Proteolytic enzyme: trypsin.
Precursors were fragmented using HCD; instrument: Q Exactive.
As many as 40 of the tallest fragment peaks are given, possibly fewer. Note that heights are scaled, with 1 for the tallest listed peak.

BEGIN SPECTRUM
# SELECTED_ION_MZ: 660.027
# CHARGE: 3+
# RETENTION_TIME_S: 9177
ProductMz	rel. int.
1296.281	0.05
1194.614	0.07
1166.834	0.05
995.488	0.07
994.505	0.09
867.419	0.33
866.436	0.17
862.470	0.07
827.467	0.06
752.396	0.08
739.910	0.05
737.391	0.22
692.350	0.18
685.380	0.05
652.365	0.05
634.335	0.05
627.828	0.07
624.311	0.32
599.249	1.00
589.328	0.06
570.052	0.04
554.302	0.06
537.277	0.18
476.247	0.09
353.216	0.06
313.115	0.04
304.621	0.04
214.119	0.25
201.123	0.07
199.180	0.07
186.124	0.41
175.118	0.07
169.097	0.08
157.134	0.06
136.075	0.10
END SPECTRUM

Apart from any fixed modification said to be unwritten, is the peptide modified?
No, there is none to report.

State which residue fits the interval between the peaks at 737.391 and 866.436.
Gap 129.045: glutamate (E), residue mass 129.043.

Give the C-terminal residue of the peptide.
R, arginine.

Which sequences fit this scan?
- NVISSLAVSLQELSTNFR: confident

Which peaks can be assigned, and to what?
y1 175.12
y4 537.28
y5 624.31
y6 737.39
y7 866.44
y8 994.51
y9²⁺ 554.30
y10 1194.61
b2 214.12
b7 685.38
a2 186.12
internal-IS 201.12

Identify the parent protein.
Syntaxin-16 (NEMVEDRAFT_v1g185304, A7S3U3), residues 140 to 157.

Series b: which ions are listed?
b2 and b7.

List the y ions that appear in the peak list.
y1, y4, y5, y6, y7, y8, y9 and y10.